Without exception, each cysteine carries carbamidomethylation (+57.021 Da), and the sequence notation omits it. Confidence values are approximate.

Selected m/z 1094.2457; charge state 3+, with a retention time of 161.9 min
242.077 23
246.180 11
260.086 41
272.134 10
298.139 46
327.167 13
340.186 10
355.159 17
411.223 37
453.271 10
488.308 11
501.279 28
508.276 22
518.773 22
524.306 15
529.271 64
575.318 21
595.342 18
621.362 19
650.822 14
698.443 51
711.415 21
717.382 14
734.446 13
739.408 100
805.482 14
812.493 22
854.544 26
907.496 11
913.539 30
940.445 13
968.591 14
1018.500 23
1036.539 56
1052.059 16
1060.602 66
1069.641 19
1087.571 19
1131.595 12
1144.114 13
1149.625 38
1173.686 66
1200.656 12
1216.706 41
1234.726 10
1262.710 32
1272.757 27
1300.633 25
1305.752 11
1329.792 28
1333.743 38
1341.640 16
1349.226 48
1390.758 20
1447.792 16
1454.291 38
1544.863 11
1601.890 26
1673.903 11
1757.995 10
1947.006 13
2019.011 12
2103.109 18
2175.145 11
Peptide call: RDGSIPLPAEILAGGCAGGSQVIFTNPLEIVK isolated at M+1 (prob. 70%)
Peak annotations: int(DGS-H2O) at 242.077 | y2 at 246.180 | int(DGS) at 260.086 | b2 at 272.134 | int(PAE) at 298.139 | int(PLE) at 340.186 | int(LPAE) at 411.223 | int(PLEI) at 453.271 | y4 at 488.308 | a5 at 501.279 | int(PLPAE) at 508.276 | b10++ at 518.773 | int(PAEIL) at 524.306 | b5 at 529.271 | b11++ at 575.318 | int(PAEILA) at 595.342 | int(PLPAEI) at 621.362 | y6 at 698.443 | a7 at 711.415 | b7 at 739.408 | y7 at 812.493 | b9 at 907.496 | y8 at 913.539 | b10 at 1036.539 | y9 at 1060.602 | b11 at 1149.625 | y10 at 1173.686 | b12 at 1262.710 | y11 at 1272.757 | a13 at 1305.752 | b13 at 1333.743 | b14 at 1390.758 | b15 at 1447.792 | y14 at 1544.863 | y15 at 1601.890 | y19 at 1947.006

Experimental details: Sample organism: Mus musculus. The protease here was trypsin. Data were collected with HCD fragmentation on Q Exactive Plus.